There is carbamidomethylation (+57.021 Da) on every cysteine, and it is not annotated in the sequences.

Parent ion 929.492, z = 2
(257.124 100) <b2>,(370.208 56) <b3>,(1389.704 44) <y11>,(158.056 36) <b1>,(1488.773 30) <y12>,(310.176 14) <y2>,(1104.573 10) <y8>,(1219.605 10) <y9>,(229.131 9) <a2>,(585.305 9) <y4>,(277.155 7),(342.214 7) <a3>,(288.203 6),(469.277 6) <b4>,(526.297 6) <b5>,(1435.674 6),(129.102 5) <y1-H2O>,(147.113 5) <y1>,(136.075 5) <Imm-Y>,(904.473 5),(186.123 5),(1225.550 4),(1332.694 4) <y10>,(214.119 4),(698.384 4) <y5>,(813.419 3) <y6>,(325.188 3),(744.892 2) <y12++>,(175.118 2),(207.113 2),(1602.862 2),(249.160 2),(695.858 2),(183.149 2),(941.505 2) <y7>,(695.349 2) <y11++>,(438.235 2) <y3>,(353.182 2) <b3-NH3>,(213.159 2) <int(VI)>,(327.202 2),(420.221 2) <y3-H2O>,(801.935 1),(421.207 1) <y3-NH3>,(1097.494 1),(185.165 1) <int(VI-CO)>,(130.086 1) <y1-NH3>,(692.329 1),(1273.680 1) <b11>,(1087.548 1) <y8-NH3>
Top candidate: (+43.01)-NVIVGLDYKDIFQYK, 90%
PTMs: carbamylation on the N-terminus | Cleavages seen: 14 of 14 | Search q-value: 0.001 | Source protein: Uncharacterized protein (NVIE_010650, A0A060HNZ6) | Residues the ladder does not order: none

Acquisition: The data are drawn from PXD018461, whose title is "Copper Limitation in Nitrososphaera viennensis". The sample under study is from Nitrososphaera viennensis EN76. Conditions of this sample: strain: EN76; material: cells; treatment: copper limitation (TETA chelator); time: 13 days; extract: TRIzol protein extract. Proteins were subjected to digestion with trypsin. Instrument | Q Exactive Plus. Charge deconvolution was applied to those fragments whose charge was readable.